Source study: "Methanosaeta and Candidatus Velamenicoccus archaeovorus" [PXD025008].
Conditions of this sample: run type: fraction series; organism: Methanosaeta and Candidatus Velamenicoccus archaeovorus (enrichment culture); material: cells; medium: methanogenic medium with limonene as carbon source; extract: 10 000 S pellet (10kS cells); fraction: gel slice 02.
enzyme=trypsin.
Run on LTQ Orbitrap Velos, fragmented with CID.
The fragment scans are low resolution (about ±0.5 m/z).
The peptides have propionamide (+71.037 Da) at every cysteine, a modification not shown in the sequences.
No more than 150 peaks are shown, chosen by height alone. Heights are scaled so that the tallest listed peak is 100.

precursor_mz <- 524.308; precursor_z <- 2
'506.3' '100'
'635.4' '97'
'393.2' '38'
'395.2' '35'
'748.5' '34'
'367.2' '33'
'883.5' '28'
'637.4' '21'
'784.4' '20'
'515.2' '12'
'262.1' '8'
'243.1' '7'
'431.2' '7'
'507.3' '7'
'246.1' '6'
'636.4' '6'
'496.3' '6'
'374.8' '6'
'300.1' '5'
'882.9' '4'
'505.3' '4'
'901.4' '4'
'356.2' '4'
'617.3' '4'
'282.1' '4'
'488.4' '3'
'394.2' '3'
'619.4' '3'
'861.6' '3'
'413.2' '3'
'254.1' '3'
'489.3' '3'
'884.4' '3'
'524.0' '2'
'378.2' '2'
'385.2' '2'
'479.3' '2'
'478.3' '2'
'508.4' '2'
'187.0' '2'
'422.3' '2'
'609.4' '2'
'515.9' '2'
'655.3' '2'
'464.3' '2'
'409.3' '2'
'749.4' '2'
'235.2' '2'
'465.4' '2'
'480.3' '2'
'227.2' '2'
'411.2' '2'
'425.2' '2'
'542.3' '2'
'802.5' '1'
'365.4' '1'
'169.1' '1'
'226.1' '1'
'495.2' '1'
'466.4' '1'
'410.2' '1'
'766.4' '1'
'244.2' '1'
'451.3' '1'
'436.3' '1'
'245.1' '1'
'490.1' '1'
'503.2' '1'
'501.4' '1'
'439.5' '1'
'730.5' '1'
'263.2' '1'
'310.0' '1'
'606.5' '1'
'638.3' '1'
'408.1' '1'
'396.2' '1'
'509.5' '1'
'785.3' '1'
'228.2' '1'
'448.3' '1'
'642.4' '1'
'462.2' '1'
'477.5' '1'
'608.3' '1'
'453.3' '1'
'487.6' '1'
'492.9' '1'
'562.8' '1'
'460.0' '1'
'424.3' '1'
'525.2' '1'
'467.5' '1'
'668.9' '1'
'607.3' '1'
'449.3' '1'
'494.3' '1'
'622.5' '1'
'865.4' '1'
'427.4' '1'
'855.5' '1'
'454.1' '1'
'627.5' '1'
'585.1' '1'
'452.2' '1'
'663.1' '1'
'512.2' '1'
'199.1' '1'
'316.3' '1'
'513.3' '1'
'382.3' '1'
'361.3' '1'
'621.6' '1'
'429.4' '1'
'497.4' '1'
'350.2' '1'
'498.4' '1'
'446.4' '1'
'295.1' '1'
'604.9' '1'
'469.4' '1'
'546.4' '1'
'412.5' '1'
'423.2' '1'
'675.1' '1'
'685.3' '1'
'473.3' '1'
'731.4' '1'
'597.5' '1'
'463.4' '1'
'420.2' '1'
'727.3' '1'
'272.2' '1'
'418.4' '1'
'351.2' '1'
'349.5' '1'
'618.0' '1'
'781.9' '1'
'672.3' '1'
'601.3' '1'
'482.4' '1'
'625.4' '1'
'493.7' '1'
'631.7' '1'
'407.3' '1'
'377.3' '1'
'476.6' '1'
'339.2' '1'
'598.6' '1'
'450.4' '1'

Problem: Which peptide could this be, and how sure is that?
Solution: EGLLEIFVK (0.99)

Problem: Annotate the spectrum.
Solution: b2+ at 187.0, y2+ at 246.1, b3-H2O+ at 282.1, b3+ at 300.1, y6++ at 374.8, a4+ at 385.2, y3+ at 393.2, y3+ isotope at 394.2, b4-H2O+ at 395.2, b4-H2O+ isotope at 396.2, b4+ at 413.2, y7++ at 431.2, y4-H2O+ at 488.4, y4+ at 506.3, y4+ isotope at 507.3, prec-H2O++ at 515.2, y5-H2O+ at 617.3, y5+ at 635.4, y5+ isotope at 636.4, b6-H2O+ at 637.4, b6-H2O+ isotope at 638.3, y6+ at 748.5, y6+ isotope at 749.4, b7-H2O+ at 784.4, b7-H2O+ isotope at 785.3, y7+ at 861.6, b8-H2O+ at 883.5, b8-H2O+ isotope at 884.4